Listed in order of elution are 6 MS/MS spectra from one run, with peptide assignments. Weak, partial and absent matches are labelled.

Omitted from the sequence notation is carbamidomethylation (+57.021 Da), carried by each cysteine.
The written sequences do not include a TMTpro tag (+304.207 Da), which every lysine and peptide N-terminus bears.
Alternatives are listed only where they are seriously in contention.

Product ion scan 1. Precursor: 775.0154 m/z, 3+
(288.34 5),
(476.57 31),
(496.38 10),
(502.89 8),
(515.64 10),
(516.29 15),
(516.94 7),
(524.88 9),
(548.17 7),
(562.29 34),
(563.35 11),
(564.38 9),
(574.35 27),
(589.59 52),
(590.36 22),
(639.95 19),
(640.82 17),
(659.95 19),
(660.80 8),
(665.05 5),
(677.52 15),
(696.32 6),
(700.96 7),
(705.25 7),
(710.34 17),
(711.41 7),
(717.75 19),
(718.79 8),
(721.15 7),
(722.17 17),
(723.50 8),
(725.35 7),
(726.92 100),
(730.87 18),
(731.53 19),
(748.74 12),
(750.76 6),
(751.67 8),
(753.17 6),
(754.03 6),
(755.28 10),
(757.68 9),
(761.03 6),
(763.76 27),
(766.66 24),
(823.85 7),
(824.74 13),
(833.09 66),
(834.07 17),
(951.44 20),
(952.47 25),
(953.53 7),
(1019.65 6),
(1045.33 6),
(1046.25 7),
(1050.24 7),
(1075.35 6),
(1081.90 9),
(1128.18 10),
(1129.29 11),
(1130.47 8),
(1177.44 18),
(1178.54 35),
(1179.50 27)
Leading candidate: STS[Phospho]PCQTPEPDNEAHIR
Posterior probability: 65%
Could also be: S[Phospho]TSPCQTPEPDNEAHIR (prob. 15%); ST[Phospho]SPCQTPEPDNEAHIR (prob. 10%); STSPCQT[Phospho]PEPDNEAHIR (prob. 10%)
These differ only in where the modification sits.
Species: Mus musculus; Neutral mass: 2322.024 Da
Ions assigned (best match):
(288.34 5) = unknown,
(476.57 31) = y8^2,
(496.38 10) = y4,
(502.89 8) = unknown,
(515.64 10) = unknown,
(516.29 15) = unknown,
(516.94 7) = unknown,
(524.88 9) = unknown,
(548.17 7) = unknown,
(562.29 34) = b3-H3PO4,
(563.35 11) = b3-H3PO4 13C,
(564.38 9) = unknown,
(574.35 27) = unknown,
(589.59 52) = y10^2,
(590.36 22) = unknown,
(639.95 19) = y11^2,
(640.82 17) = unknown,
(659.95 19) = unknown,
(660.80 8) = unknown,
(665.05 5) = unknown,
(677.52 15) = unknown,
(696.32 6) = unknown,
(700.96 7) = unknown,
(705.25 7) = unknown,
(710.34 17) = unknown,
(711.41 7) = unknown,
(717.75 19) = unknown,
(718.79 8) = unknown,
(721.15 7) = unknown,
(722.17 17) = y6-NH3,
(723.50 8) = unknown,
(725.35 7) = unknown,
(726.92 100) = unknown,
(730.87 18) = unknown,
(731.53 19) = unknown,
(748.74 12) = unknown,
(750.76 6) = unknown,
(751.67 8) = unknown,
(753.17 6) = unknown,
(754.03 6) = unknown,
(755.28 10) = unknown,
(757.68 9) = unknown,
(761.03 6) = unknown,
(763.76 27) = unknown,
(766.66 24) = unknown,
(823.85 7) = unknown,
(824.74 13) = unknown,
(833.09 66) = unknown,
(834.07 17) = unknown,
(951.44 20) = y8,
(952.47 25) = unknown,
(953.53 7) = unknown,
(1019.65 6) = unknown,
(1045.33 6) = b6,
(1046.25 7) = unknown,
(1050.24 7) = unknown,
(1075.35 6) = unknown,
(1081.90 9) = unknown,
(1128.18 10) = unknown,
(1129.29 11) = b7-NH3,
(1130.47 8) = b7-NH3 13C,
(1177.44 18) = y10,
(1178.54 35) = unknown,
(1179.50 27) = unknown

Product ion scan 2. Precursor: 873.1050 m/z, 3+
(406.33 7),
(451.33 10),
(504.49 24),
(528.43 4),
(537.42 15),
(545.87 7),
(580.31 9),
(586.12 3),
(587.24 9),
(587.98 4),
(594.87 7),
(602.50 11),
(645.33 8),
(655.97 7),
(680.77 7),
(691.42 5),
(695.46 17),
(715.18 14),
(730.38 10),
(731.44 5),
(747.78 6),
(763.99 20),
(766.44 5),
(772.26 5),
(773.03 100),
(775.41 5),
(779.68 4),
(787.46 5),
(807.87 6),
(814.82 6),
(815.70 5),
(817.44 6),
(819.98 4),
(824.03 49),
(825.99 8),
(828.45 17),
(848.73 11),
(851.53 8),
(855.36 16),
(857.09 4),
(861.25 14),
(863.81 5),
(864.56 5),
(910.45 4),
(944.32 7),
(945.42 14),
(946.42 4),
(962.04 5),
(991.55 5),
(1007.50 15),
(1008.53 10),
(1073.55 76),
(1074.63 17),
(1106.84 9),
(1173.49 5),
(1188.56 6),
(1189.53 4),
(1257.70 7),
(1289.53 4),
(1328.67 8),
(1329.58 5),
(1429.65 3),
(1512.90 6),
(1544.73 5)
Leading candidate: TPVQSQQPSATT[Phospho]PSGADEK
Posterior probability: 99%
Calculated mass: 2616.2929 Da; Species: Mus musculus; Neutral mass: 2616.293 Da
Ions assigned:
(406.33 7) = b1,
(451.33 10) = y1,
(504.49 24) = y7^2,
(528.43 4) = unknown,
(537.42 15) = b7^2,
(545.87 7) = y8-H3PO4^2,
(580.31 9) = y2,
(586.12 3) = unknown,
(587.24 9) = unknown,
(587.98 4) = unknown,
(594.87 7) = y8^2,
(602.50 11) = unknown,
(645.33 8) = y9^2,
(655.97 7) = b10-H2O^2,
(680.77 7) = y10^2,
(691.42 5) = unknown,
(695.46 17) = y3,
(715.18 14) = b11^2 or y11-H2O^2,
(730.38 10) = b4,
(731.44 5) = b4 13C,
(747.78 6) = unknown,
(763.99 20) = y12-H2O^2,
(766.44 5) = y4,
(772.26 5) = unknown,
(773.03 100) = y12^2,
(775.41 5) = unknown,
(779.68 4) = unknown,
(787.46 5) = unknown,
(807.87 6) = unknown,
(814.82 6) = unknown,
(815.70 5) = unknown,
(817.44 6) = b5,
(819.98 4) = unknown,
(824.03 49) = unknown,
(825.99 8) = unknown,
(828.45 17) = unknown,
(848.73 11) = b14-H3PO4^2,
(851.53 8) = unknown,
(855.36 16) = unknown,
(857.09 4) = unknown,
(861.25 14) = unknown,
(863.81 5) = unknown,
(864.56 5) = unknown,
(910.45 4) = y6,
(944.32 7) = y15^2,
(945.42 14) = b6,
(946.42 4) = b6 13C,
(962.04 5) = b16^2,
(991.55 5) = unknown,
(1007.50 15) = y7,
(1008.53 10) = unknown,
(1073.55 76) = b7,
(1074.63 17) = b7 13C,
(1106.84 9) = y18^2,
(1173.49 5) = unknown,
(1188.56 6) = y8,
(1189.53 4) = y8 13C,
(1257.70 7) = b9,
(1289.53 4) = y9,
(1328.67 8) = b10,
(1329.58 5) = b10 13C,
(1429.65 3) = unknown,
(1512.90 6) = b12-H3PO4,
(1544.73 5) = y12

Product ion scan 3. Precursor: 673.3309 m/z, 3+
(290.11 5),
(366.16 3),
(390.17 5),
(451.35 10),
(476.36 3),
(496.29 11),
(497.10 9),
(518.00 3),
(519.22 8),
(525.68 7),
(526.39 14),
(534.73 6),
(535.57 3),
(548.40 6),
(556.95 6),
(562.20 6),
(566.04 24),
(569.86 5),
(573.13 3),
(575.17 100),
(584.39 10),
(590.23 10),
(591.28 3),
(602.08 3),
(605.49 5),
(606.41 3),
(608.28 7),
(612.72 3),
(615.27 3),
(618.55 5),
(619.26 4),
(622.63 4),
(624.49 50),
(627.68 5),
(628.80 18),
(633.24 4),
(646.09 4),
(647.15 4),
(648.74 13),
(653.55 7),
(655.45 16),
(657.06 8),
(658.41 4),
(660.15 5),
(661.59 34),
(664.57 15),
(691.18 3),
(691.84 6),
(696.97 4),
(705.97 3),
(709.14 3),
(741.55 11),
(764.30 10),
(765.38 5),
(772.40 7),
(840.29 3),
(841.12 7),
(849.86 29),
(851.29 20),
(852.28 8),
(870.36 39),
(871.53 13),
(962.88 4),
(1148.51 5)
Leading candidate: SST[Phospho]PLPTVSSSAENTR
Posterior probability: 50%
Could also be: SS[Phospho]TPLPTVSSSAENTR (prob. 30%); S[Phospho]STPLPTVSSSAENTR (prob. 20%)
These differ only in where the modification sits.
Species: Mus musculus; Neutral mass: 2016.971 Da
Ions assigned (best match):
(290.11 5) = unknown,
(366.16 3) = unknown,
(390.17 5) = y3,
(451.35 10) = unknown,
(476.36 3) = unknown,
(496.29 11) = unknown,
(497.10 9) = unknown,
(518.00 3) = unknown,
(519.22 8) = y4,
(525.68 7) = unknown,
(526.39 14) = y10^2,
(534.73 6) = unknown,
(535.57 3) = unknown,
(548.40 6) = unknown,
(556.95 6) = unknown,
(562.20 6) = b3-H3PO4,
(566.04 24) = unknown,
(569.86 5) = unknown,
(573.13 3) = unknown,
(575.17 100) = y11^2 or b8-H2O^2,
(584.39 10) = b8^2,
(590.23 10) = y5,
(591.28 3) = y5 13C,
(602.08 3) = unknown,
(605.49 5) = unknown,
(606.41 3) = unknown,
(608.28 7) = unknown,
(612.72 3) = unknown,
(615.27 3) = unknown,
(618.55 5) = unknown,
(619.26 4) = unknown,
(622.63 4) = unknown,
(624.49 50) = unknown,
(627.68 5) = unknown,
(628.80 18) = unknown,
(633.24 4) = unknown,
(646.09 4) = unknown,
(647.15 4) = unknown,
(648.74 13) = unknown,
(653.55 7) = unknown,
(655.45 16) = unknown,
(657.06 8) = unknown,
(658.41 4) = unknown,
(660.15 5) = unknown,
(661.59 34) = unknown,
(664.57 15) = unknown,
(691.18 3) = unknown,
(691.84 6) = unknown,
(696.97 4) = unknown,
(705.97 3) = unknown,
(709.14 3) = unknown,
(741.55 11) = b12-H2O^2,
(764.30 10) = y7,
(765.38 5) = y7 13C,
(772.40 7) = b5-H3PO4,
(840.29 3) = unknown,
(841.12 7) = unknown,
(849.86 29) = unknown,
(851.29 20) = y8,
(852.28 8) = y8 13C,
(870.36 39) = b5,
(871.53 13) = b5 13C,
(962.88 4) = unknown,
(1148.51 5) = y11

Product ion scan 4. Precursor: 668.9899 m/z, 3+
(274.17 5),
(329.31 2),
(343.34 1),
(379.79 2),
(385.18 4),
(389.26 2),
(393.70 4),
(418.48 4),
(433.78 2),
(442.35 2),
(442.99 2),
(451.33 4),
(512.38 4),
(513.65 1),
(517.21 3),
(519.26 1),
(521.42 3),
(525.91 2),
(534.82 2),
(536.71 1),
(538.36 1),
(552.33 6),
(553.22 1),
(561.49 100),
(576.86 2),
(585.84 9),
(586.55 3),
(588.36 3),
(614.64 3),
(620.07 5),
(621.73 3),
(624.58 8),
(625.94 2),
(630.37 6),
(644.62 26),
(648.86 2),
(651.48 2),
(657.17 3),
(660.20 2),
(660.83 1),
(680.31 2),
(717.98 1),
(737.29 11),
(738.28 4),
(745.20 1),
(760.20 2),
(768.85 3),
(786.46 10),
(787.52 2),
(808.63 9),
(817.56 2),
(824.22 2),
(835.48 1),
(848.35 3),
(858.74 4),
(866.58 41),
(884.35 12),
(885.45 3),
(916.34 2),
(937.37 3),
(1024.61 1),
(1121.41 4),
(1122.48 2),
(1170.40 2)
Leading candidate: TLS[Phospho]PTPSAEGYQDVR
Posterior probability: 95%
Calculated mass: 2003.9526 Da; Species: Mus musculus; Neutral mass: 2003.948 Da
Ions assigned:
(274.17 5) = y2,
(329.31 2) = unknown,
(343.34 1) = unknown,
(379.79 2) = unknown,
(385.18 4) = unknown,
(389.26 2) = unknown,
(393.70 4) = unknown,
(418.48 4) = unknown,
(433.78 2) = y7^2,
(442.35 2) = unknown,
(442.99 2) = unknown,
(451.33 4) = unknown,
(512.38 4) = unknown,
(513.65 1) = unknown,
(517.21 3) = y4,
(519.26 1) = unknown,
(521.42 3) = b8-H3PO4^2,
(525.91 2) = unknown,
(534.82 2) = unknown,
(536.71 1) = unknown,
(538.36 1) = unknown,
(552.33 6) = unknown,
(553.22 1) = unknown,
(561.49 100) = y10^2,
(576.86 2) = unknown,
(585.84 9) = b9-H3PO4^2,
(586.55 3) = unknown,
(588.36 3) = b3-H3PO4,
(614.64 3) = unknown,
(620.07 5) = unknown,
(621.73 3) = unknown,
(624.58 8) = unknown,
(625.94 2) = unknown,
(630.37 6) = unknown,
(644.62 26) = unknown,
(648.86 2) = unknown,
(651.48 2) = unknown,
(657.17 3) = unknown,
(660.20 2) = y12^2,
(660.83 1) = unknown,
(680.31 2) = y5,
(717.98 1) = unknown,
(737.29 11) = y6,
(738.28 4) = y6 13C,
(745.20 1) = unknown,
(760.20 2) = unknown,
(768.85 3) = unknown,
(786.46 10) = b5-H3PO4,
(787.52 2) = b5-H3PO4 13C,
(808.63 9) = b12^2,
(817.56 2) = unknown,
(824.22 2) = unknown,
(835.48 1) = unknown,
(848.35 3) = y7-H2O,
(858.74 4) = unknown,
(866.58 41) = b13^2,
(884.35 12) = b5,
(885.45 3) = b5 13C,
(916.34 2) = unknown,
(937.37 3) = y8,
(1024.61 1) = unknown,
(1121.41 4) = unknown,
(1122.48 2) = unknown,
(1170.40 2) = unknown

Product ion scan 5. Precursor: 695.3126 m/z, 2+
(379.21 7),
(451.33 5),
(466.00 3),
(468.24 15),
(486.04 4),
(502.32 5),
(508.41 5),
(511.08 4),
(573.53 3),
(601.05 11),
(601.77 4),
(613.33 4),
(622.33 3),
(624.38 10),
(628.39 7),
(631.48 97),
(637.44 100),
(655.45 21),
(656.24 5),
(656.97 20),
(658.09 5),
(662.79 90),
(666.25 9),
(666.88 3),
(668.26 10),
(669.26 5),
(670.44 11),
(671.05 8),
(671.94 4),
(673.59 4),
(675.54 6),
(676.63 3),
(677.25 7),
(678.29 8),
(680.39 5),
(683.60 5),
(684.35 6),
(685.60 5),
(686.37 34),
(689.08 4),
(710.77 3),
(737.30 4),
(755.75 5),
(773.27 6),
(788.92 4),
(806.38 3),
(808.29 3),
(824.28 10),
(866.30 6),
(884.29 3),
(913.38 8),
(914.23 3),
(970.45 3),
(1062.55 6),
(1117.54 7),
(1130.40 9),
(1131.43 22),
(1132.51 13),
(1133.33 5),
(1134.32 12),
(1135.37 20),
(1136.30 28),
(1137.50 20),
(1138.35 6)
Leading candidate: YSS[Phospho]MASGFR
Posterior probability: 55%
Could also be: YSSMAS[Phospho]GFR (prob. 25%); YS[Phospho]SMASGFR (prob. 10%)
These differ only in where the modification sits.
Species: Mus musculus; Neutral mass: 1388.611 Da
Ions assigned (best match):
(379.21 7) = y3,
(451.33 5) = unknown,
(466.00 3) = unknown,
(468.24 15) = b1,
(486.04 4) = unknown,
(502.32 5) = unknown,
(508.41 5) = unknown,
(511.08 4) = unknown,
(573.53 3) = unknown,
(601.05 11) = unknown,
(601.77 4) = unknown,
(613.33 4) = unknown,
(622.33 3) = unknown,
(624.38 10) = b3-H3PO4,
(628.39 7) = unknown,
(631.48 97) = unknown,
(637.44 100) = unknown,
(655.45 21) = unknown,
(656.24 5) = unknown,
(656.97 20) = unknown,
(658.09 5) = unknown,
(662.79 90) = unknown,
(666.25 9) = unknown,
(666.88 3) = unknown,
(668.26 10) = y6,
(669.26 5) = y6 13C,
(670.44 11) = unknown,
(671.05 8) = unknown,
(671.94 4) = unknown,
(673.59 4) = unknown,
(675.54 6) = unknown,
(676.63 3) = unknown,
(677.25 7) = unknown,
(678.29 8) = unknown,
(680.39 5) = unknown,
(683.60 5) = unknown,
(684.35 6) = unknown,
(685.60 5) = unknown,
(686.37 34) = p-H2O^2,
(689.08 4) = unknown,
(710.77 3) = unknown,
(737.30 4) = y7-H3PO4,
(755.75 5) = unknown,
(773.27 6) = unknown,
(788.92 4) = unknown,
(806.38 3) = unknown,
(808.29 3) = unknown,
(824.28 10) = y8-H3PO4,
(866.30 6) = unknown,
(884.29 3) = unknown,
(913.38 8) = b6-H3PO4,
(914.23 3) = b6-H3PO4 13C,
(970.45 3) = b7-H3PO4,
(1062.55 6) = unknown,
(1117.54 7) = b8-H3PO4,
(1130.40 9) = unknown,
(1131.43 22) = unknown,
(1132.51 13) = unknown,
(1133.33 5) = unknown,
(1134.32 12) = unknown,
(1135.37 20) = unknown,
(1136.30 28) = unknown,
(1137.50 20) = unknown,
(1138.35 6) = unknown

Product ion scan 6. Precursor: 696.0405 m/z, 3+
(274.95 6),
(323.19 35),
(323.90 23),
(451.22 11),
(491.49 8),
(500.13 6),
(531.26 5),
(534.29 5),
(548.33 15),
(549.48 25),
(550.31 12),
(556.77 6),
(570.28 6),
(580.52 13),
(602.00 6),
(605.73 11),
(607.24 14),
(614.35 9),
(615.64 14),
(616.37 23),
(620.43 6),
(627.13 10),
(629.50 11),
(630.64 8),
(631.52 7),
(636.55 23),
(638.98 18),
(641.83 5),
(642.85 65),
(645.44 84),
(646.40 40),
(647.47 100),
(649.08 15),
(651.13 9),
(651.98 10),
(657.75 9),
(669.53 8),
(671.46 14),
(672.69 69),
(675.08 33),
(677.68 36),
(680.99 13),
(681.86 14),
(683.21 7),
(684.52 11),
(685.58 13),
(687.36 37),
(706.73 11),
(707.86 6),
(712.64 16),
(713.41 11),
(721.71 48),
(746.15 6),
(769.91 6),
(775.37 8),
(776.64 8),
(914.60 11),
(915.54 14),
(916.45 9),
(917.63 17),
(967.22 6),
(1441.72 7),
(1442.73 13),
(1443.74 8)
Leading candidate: TGATAS[Phospho]PSAEALPPK
Posterior probability: 80%
Could also be: TGATASPS[Phospho]AEALPPK (prob. 15%)
These differ only in where the modification sits.
Species: Mus musculus; Neutral mass: 2085.100 Da
Ions assigned (best match):
(274.95 6) = y2^2,
(323.19 35) = y3^2,
(323.90 23) = unknown,
(451.22 11) = y1,
(491.49 8) = unknown,
(500.13 6) = unknown,
(531.26 5) = y2-NH3,
(534.29 5) = b3,
(548.33 15) = y2,
(549.48 25) = unknown,
(550.31 12) = unknown,
(556.77 6) = unknown,
(570.28 6) = unknown,
(580.52 13) = b10-H3PO4^2,
(602.00 6) = unknown,
(605.73 11) = unknown,
(607.24 14) = y9^2 or a4,
(614.35 9) = unknown,
(615.64 14) = unknown,
(616.37 23) = unknown,
(620.43 6) = b10-H2O^2,
(627.13 10) = unknown,
(629.50 11) = b10^2,
(630.64 8) = unknown,
(631.52 7) = unknown,
(636.55 23) = unknown,
(638.98 18) = unknown,
(641.83 5) = y10-H3PO4^2,
(642.85 65) = unknown,
(645.44 84) = y3,
(646.40 40) = y3 13C,
(647.47 100) = unknown,
(649.08 15) = unknown,
(651.13 9) = unknown,
(651.98 10) = unknown,
(657.75 9) = unknown,
(669.53 8) = unknown,
(671.46 14) = unknown,
(672.69 69) = b12-H3PO4^2,
(675.08 33) = unknown,
(677.68 36) = y11-H3PO4^2,
(680.99 13) = unknown,
(681.86 14) = y10-H2O^2,
(683.21 7) = unknown,
(684.52 11) = unknown,
(685.58 13) = unknown,
(687.36 37) = unknown,
(706.73 11) = unknown,
(707.86 6) = unknown,
(712.64 16) = b12-H2O^2,
(713.41 11) = unknown,
(721.71 48) = b12^2,
(746.15 6) = unknown,
(769.91 6) = unknown,
(775.37 8) = b6-H3PO4,
(776.64 8) = unknown,
(914.60 11) = unknown,
(915.54 14) = unknown,
(916.45 9) = unknown,
(917.63 17) = unknown,
(967.22 6) = unknown,
(1441.72 7) = b12,
(1442.73 13) = unknown,
(1443.74 8) = unknown

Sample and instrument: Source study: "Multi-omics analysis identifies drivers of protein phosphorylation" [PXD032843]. The sample under study is from Mus musculus. Urea lysis, reduction/alkylation, Lys-C/trypsin digestion, TMT16plex (heart, kidney) or TMT11plex (liver) labelling with pooled reference channel, Fe-NTA phosphopeptide enrichment; nanoLC on Orbitrap Eclipse/Lumos, SPS-MS3, FAIMS. Experimental condition: strain: Collaborative Cross strains (mixed in multiplex); material: kidney; treatment: fasted 6 hours; extract: Fe-NTA phosphopeptide enrichment; multiplexed samples: male and female mice of 58 Collaborative Cross strains plus pooled reference. Peptides were generated by digestion with trypsin. Fragmented using CID. The fragment scans are low resolution (about ±0.5 m/z).